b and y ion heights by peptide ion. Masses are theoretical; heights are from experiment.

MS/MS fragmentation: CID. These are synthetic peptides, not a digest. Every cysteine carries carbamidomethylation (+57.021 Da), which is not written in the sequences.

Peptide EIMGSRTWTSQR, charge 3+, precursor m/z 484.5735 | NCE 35
m/z 152.092 | int 0.7 | label y2^2;
m/z 175.119 | int 3.0 | label y1;
m/z 195.608 | int 1.9 | label y3^2;
m/z 243.134 | int 9.2 | label b2;
m/z 246.132 | int 9.7 | label y4^2;
m/z 303.178 | int 3.1 | label y2;
m/z 337.668 | int 1.5 | label b6^2;
m/z 339.172 | int 9.5 | label y5^2;
m/z 374.174 | int 2.8 | label b3;
m/z 388.192 | int 1.3 | label b7^2;
m/z 389.696 | int 7.8 | label y6^2;
m/z 390.210 | int 19.0 | label y3;
m/z 431.196 | int 3.6 | label b4;
m/z 467.746 | int 67.2 | label y7^2;
m/z 481.232 | int 0.3 | label b8^2;
m/z 491.257 | int 64.4 | label y4;
m/z 511.262 | int 23.6 | label y8^2;
m/z 518.228 | int 1.5 | label b5;
m/z 539.773 | int 100.0 | label y9^2;
m/z 575.271 | int 1.2 | label b10^2;
m/z 605.293 | int 46.6 | label y10^2;
m/z 639.301 | int 2.1 | label b11^2;
m/z 661.835 | int 3.7 | label y11^2;
m/z 674.329 | int 0.7 | label b6;
m/z 677.337 | int 12.9 | label y5;
m/z 778.384 | int 2.8 | label y6;
m/z 1149.536 | int 0.2 | label b10

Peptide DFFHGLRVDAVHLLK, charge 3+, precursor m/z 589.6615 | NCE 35
m/z 187.144 | int 0.5 | label y3^2;
m/z 255.674 | int 0.8 | label y4^2;
m/z 260.197 | int 5.9 | label y2;
m/z 263.103 | int 11.8 | label b2;
m/z 274.119 | int 0.1 | label b4^2;
m/z 305.208 | int 0.1 | label y5^2;
m/z 340.726 | int 1.2 | label y6^2;
m/z 359.171 | int 0.5 | label b6^2;
m/z 373.281 | int 4.0 | label y3;
m/z 398.240 | int 0.8 | label y7^2;
m/z 410.171 | int 2.3 | label b3;
m/z 437.222 | int 6.8 | label b7^2;
m/z 447.774 | int 3.2 | label y8^2;
m/z 486.756 | int 5.2 | label b8^2;
m/z 510.340 | int 3.4 | label y4;
m/z 525.825 | int 5.4 | label y9^2;
m/z 544.270 | int 16.8 | label b9^2;
m/z 547.230 | int 16.1 | label b4;
m/z 579.788 | int 3.6 | label b10^2;
m/z 582.367 | int 5.9 | label y10^2;
m/z 604.251 | int 2.9 | label b5;
m/z 609.408 | int 3.7 | label y5;
m/z 610.877 | int 40.9 | label y11^2;
m/z 629.322 | int 8.0 | label b11^2;
m/z 679.407 | int 100.0 | label y12^2;
m/z 680.445 | int 33.2 | label y6;
m/z 697.852 | int 60.8 | label b12^2;
m/z 717.336 | int 3.0 | label b6;
m/z 752.941 | int 86.5 | label y13^2;
m/z 754.394 | int 52.3 | label b13^2;
m/z 795.472 | int 3.8 | label y7;
m/z 810.936 | int 45.0 | label b14^2;
m/z 826.475 | int 1.1 | label y14^2;
m/z 873.437 | int 0.6 | label b7;
m/z 894.541 | int 2.9 | label y8;
m/z 972.505 | int 0.5 | label b8;
m/z 1050.642 | int 0.2 | label y9;
m/z 1087.532 | int 1.1 | label b9;
m/z 1158.569 | int 0.7 | label b10;
m/z 1163.726 | int 0.1 | label y10;
m/z 1220.747 | int 0.2 | label y11;
m/z 1257.637 | int 5.9 | label b11;
m/z 1357.806 | int 0.1 | label y12;
m/z 1394.696 | int 0.1 | label b12

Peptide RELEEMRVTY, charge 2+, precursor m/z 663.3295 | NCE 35
m/z 283.129 | int 12.1 | label y2;
m/z 286.151 | int 9.6 | label b2;
m/z 382.197 | int 8.1 | label y3;
m/z 394.684 | int 0.4 | label b6^2;
m/z 399.235 | int 7.9 | label b3;
m/z 464.216 | int 14.0 | label y7^2;
m/z 472.735 | int 85.1 | label b7^2;
m/z 522.269 | int 18.3 | label b8^2;
m/z 528.278 | int 74.5 | label b4;
m/z 538.298 | int 5.5 | label y4;
m/z 572.793 | int 27.6 | label b9^2;
m/z 585.279 | int 0.6 | label y9^2;
m/z 657.320 | int 63.7 | label b5;
m/z 669.339 | int 100.0 | label y5;
m/z 788.361 | int 19.2 | label b6;
m/z 798.381 | int 39.5 | label y6;
m/z 927.424 | int 37.1 | label y7;
m/z 944.462 | int 1.1 | label b7;
m/z 1040.508 | int 31.4 | label y8;
m/z 1043.530 | int 0.2 | label b8;
m/z 1144.578 | int 0.1 | label b9;
m/z 1169.551 | int 23.1 | label y9

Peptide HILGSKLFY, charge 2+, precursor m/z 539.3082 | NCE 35
m/z 182.081 | int 12.0 | label y1;
m/z 211.132 | int 0.2 | label b4^2;
m/z 251.150 | int 48.5 | label b2;
m/z 329.150 | int 16.5 | label y2;
m/z 329.184 | int 16.5 | label y5^2;
m/z 364.234 | int 7.7 | label b3;
m/z 375.237 | int 2.4 | label b7^2;
m/z 414.237 | int 0.6 | label y7^2;
m/z 421.256 | int 2.5 | label b4;
m/z 442.234 | int 2.3 | label y3;
m/z 448.771 | int 47.9 | label b8^2;
m/z 470.779 | int 0.3 | label y8^2;
m/z 508.288 | int 4.8 | label b5;
m/z 570.329 | int 1.3 | label y4;
m/z 636.383 | int 9.7 | label b6;
m/z 657.361 | int 1.3 | label y5;
m/z 714.382 | int 19.1 | label y6;
m/z 749.467 | int 10.2 | label b7;
m/z 827.466 | int 100.0 | label y7;
m/z 896.535 | int 16.4 | label b8;
m/z 940.550 | int 11.5 | label y8

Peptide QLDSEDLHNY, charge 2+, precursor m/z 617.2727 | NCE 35
m/z 182.081 | int 4.8 | label y1;
m/z 242.150 | int 14.3 | label b2;
m/z 296.124 | int 12.1 | label y2;
m/z 331.151 | int 0.2 | label y5^2;
m/z 357.177 | int 20.3 | label b3;
m/z 433.183 | int 59.5 | label y3;
m/z 439.188 | int 7.6 | label y7^2;
m/z 444.209 | int 1.9 | label b4;
m/z 496.701 | int 22.3 | label y8^2;
m/z 526.736 | int 35.8 | label b9^2;
m/z 546.267 | int 56.3 | label y4;
m/z 553.243 | int 2.8 | label y9^2;
m/z 573.251 | int 4.7 | label b5;
m/z 661.294 | int 100.0 | label y5;
m/z 688.278 | int 12.7 | label b6;
m/z 790.337 | int 33.5 | label y6;
m/z 801.362 | int 4.6 | label b7;
m/z 877.369 | int 35.7 | label y7;
m/z 938.421 | int 5.9 | label b8;
m/z 992.396 | int 50.6 | label y8;
m/z 1052.464 | int 3.5 | label b9;
m/z 1105.480 | int 2.1 | label y9

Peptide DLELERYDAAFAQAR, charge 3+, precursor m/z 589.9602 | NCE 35
m/z 175.119 | int 4.3 | label y1;
m/z 229.118 | int 12.0 | label b2;
m/z 246.156 | int 6.8 | label y2;
m/z 296.664 | int 27.7 | label y5^2;
m/z 332.182 | int 9.2 | label y6^2;
m/z 358.161 | int 9.9 | label b3;
m/z 367.701 | int 6.4 | label y7^2;
m/z 374.215 | int 41.1 | label y3;
m/z 378.698 | int 2.4 | label b6^2;
m/z 425.214 | int 4.1 | label y8^2;
m/z 445.252 | int 100.0 | label y4;
m/z 460.230 | int 5.7 | label b7^2;
m/z 471.245 | int 8.7 | label b4;
m/z 506.746 | int 1.8 | label y9^2;
m/z 517.743 | int 19.7 | label b8^2;
m/z 553.262 | int 41.2 | label b9^2;
m/z 584.797 | int 9.0 | label y10^2;
m/z 592.320 | int 1.2 | label y5;
m/z 600.288 | int 3.9 | label b5;
m/z 649.318 | int 21.6 | label y11^2;
m/z 662.314 | int 80.2 | label b11^2;
m/z 663.357 | int 50.9 | label y6;
m/z 697.833 | int 39.9 | label b12^2;
m/z 705.860 | int 35.7 | label y12^2;
m/z 734.394 | int 11.3 | label y7;
m/z 756.389 | int 6.3 | label b6;
m/z 761.862 | int 8.8 | label b13^2;
m/z 770.381 | int 71.8 | label y13^2;
m/z 797.381 | int 11.9 | label b14^2;
m/z 826.923 | int 2.2 | label y14^2;
m/z 849.421 | int 3.9 | label y8;
m/z 919.452 | int 4.7 | label b7;
m/z 1012.485 | int 1.3 | label y9;
m/z 1034.479 | int 6.0 | label b8;
m/z 1105.516 | int 7.6 | label b9;
m/z 1168.586 | int 0.1 | label y10;
m/z 1176.553 | int 20.9 | label b10;
m/z 1323.622 | int 0.3 | label b11;
m/z 1394.659 | int 0.2 | label b12

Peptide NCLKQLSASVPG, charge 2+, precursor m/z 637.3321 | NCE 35
m/z 272.160 | int 1.9 | label y3;
m/z 275.081 | int 1.0 | label b2;
m/z 359.193 | int 1.4 | label y4;
m/z 379.205 | int 0.1 | label b6^2;
m/z 388.165 | int 1.9 | label b3;
m/z 422.721 | int 0.2 | label b7^2;
m/z 430.230 | int 0.9 | label y5;
m/z 458.239 | int 1.5 | label b8^2;
m/z 500.295 | int 0.4 | label y10^2;
m/z 501.755 | int 7.8 | label b9^2;
m/z 516.260 | int 2.2 | label b4;
m/z 517.262 | int 2.4 | label y6;
m/z 551.290 | int 18.8 | label b10^2;
m/z 580.311 | int 1.2 | label y11^2;
m/z 599.816 | int 5.5 | label b11^2;
m/z 630.346 | int 0.1 | label y7;
m/z 644.318 | int 0.5 | label b5;
m/z 757.403 | int 4.7 | label b6;
m/z 758.404 | int 2.0 | label y8;
m/z 844.435 | int 2.1 | label b7;
m/z 886.499 | int 0.9 | label y9;
m/z 915.472 | int 5.6 | label b8;
m/z 999.583 | int 0.7 | label y10;
m/z 1002.504 | int 3.5 | label b9;
m/z 1101.572 | int 100.0 | label b10;
m/z 1198.625 | int 0.1 | label b11

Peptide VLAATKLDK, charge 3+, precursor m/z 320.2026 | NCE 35
m/z 147.113 | int 1.8 | label y1;
m/z 188.116 | int 0.2 | label y3^2;
m/z 213.160 | int 18.4 | label b2;
m/z 252.163 | int 0.1 | label y4^2;
m/z 262.140 | int 0.3 | label y2;
m/z 284.197 | int 0.9 | label b3;
m/z 292.692 | int 0.7 | label b6^2;
m/z 302.687 | int 1.1 | label y5^2;
m/z 338.205 | int 3.9 | label y6^2;
m/z 349.234 | int 6.9 | label b7^2;
m/z 355.234 | int 0.6 | label b4;
m/z 373.724 | int 100.0 | label y7^2;
m/z 406.747 | int 1.8 | label b8^2;
m/z 430.266 | int 39.4 | label y8^2;
m/z 456.282 | int 0.1 | label b5;
m/z 503.319 | int 0.3 | label y4;
m/z 584.377 | int 0.1 | label b6;
m/z 604.366 | int 0.8 | label y5;
m/z 675.404 | int 0.3 | label y6;
m/z 746.441 | int 0.1 | label y7

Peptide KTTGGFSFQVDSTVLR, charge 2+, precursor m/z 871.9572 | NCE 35
m/z 288.203 | int 3.4 | label y2;
m/z 331.198 | int 3.3 | label b3;
m/z 387.271 | int 4.1 | label y3;
m/z 388.219 | int 1.2 | label b4;
m/z 413.708 | int 1.8 | label b8^2;
m/z 445.241 | int 4.6 | label b5;
m/z 459.256 | int 3.4 | label y8^2;
m/z 488.319 | int 3.8 | label y4;
m/z 527.272 | int 3.2 | label b10^2;
m/z 575.351 | int 100.0 | label y5;
m/z 576.306 | int 13.5 | label y10^2;
m/z 592.309 | int 13.9 | label b6;
m/z 628.301 | int 2.9 | label b12^2;
m/z 649.841 | int 5.9 | label y11^2;
m/z 678.351 | int 2.0 | label y12^2;
m/z 679.341 | int 9.4 | label b7;
m/z 690.378 | int 41.7 | label y6;
m/z 706.862 | int 4.3 | label y13^2;
m/z 728.359 | int 2.1 | label b14^2;
m/z 757.386 | int 9.7 | label y14^2;
m/z 784.901 | int 4.6 | label b15^2;
m/z 789.446 | int 46.1 | label y7;
m/z 807.910 | int 47.0 | label y15^2;
m/z 826.409 | int 22.6 | label b8;
m/z 917.505 | int 41.5 | label y8;
m/z 954.468 | int 12.4 | label b9;
m/z 1053.536 | int 15.7 | label b10;
m/z 1064.573 | int 43.8 | label y9;
m/z 1151.605 | int 83.6 | label y10;
m/z 1168.563 | int 77.4 | label b11;
m/z 1255.595 | int 3.6 | label b12;
m/z 1298.674 | int 23.1 | label y11;
m/z 1355.695 | int 23.1 | label y12;
m/z 1356.643 | int 8.2 | label b13;
m/z 1412.717 | int 31.6 | label y13;
m/z 1455.711 | int 7.9 | label b14;
m/z 1513.765 | int 35.0 | label y14;
m/z 1568.796 | int 13.8 | label b15;
m/z 1614.812 | int 23.7 | label y15

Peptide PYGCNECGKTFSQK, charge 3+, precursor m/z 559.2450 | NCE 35
m/z 255.140 | int 0.3 | label y4^2;
m/z 261.123 | int 5.9 | label b2;
m/z 275.171 | int 0.8 | label y2;
m/z 305.663 | int 0.1 | label y5^2;
m/z 318.145 | int 1.6 | label b3;
m/z 362.203 | int 2.7 | label y3;
m/z 369.711 | int 0.8 | label y6^2;
m/z 398.222 | int 1.9 | label y7^2;
m/z 478.175 | int 11.9 | label b4;
m/z 478.237 | int 11.9 | label y8^2;
m/z 509.272 | int 4.0 | label y4;
m/z 533.708 | int 3.7 | label b9^2;
m/z 542.758 | int 6.1 | label y9^2;
m/z 584.232 | int 2.4 | label b10^2;
m/z 592.218 | int 2.8 | label b5;
m/z 599.780 | int 3.8 | label y10^2;
m/z 610.320 | int 8.8 | label y5;
m/z 657.766 | int 1.5 | label b11^2;
m/z 679.795 | int 6.0 | label y11^2;
m/z 701.282 | int 2.4 | label b12^2;
m/z 708.306 | int 100.0 | label y12^2;
m/z 721.261 | int 4.6 | label b6;
m/z 738.414 | int 3.7 | label y6;
m/z 765.311 | int 4.2 | label b13^2;
m/z 789.837 | int 50.5 | label y13^2;
m/z 795.436 | int 6.5 | label y7;
m/z 881.292 | int 2.1 | label b7;
m/z 938.313 | int 2.4 | label b8;
m/z 955.467 | int 3.3 | label y8;
m/z 1066.408 | int 1.5 | label b9;
m/z 1084.509 | int 0.5 | label y9;
m/z 1167.456 | int 0.2 | label b10;
m/z 1198.552 | int 0.2 | label y10;
m/z 1314.524 | int 0.2 | label b11